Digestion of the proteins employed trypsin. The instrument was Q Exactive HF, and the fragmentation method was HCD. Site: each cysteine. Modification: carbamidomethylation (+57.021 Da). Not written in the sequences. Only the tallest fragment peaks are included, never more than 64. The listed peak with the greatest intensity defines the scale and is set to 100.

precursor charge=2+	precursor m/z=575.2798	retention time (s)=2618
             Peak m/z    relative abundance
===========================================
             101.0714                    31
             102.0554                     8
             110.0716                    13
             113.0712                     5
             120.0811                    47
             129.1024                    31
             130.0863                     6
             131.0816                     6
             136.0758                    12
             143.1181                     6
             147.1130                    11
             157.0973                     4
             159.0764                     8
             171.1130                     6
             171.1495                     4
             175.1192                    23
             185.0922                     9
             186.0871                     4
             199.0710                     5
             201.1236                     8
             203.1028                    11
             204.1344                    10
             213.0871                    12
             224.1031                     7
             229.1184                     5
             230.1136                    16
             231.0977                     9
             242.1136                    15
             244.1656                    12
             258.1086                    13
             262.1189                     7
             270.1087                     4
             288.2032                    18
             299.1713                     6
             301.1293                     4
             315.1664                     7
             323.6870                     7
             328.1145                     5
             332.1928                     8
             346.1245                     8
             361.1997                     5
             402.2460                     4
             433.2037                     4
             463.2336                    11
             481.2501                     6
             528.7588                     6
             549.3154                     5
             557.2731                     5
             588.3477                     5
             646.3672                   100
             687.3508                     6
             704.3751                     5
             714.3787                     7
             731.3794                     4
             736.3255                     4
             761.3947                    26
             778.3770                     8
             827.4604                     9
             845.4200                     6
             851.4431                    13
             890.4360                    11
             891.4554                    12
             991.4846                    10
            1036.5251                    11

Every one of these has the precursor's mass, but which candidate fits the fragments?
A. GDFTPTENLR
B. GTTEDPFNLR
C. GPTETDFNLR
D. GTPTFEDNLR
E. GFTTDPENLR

Best fit: B
The number of matched b and y ions is 3 for A, 10 for B, 4 for C, 5 for D and 3 for E.

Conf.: very high, 99%
Identified fragments: {"102.06": "immonium E", "120.08": "immonium F", "131.08": "a2", "159.08": "b2", "175.12": "y1", "242.11": "b3-H2O", "288.20": "y2", "323.69": "y5++", "328.11": "internal-TED-H2O", "346.12": "internal-TED", "402.25": "y3", "549.32": "y4", "646.37": "y5", "761.39": "y6", "890.44": "y7", "991.48": "y8"}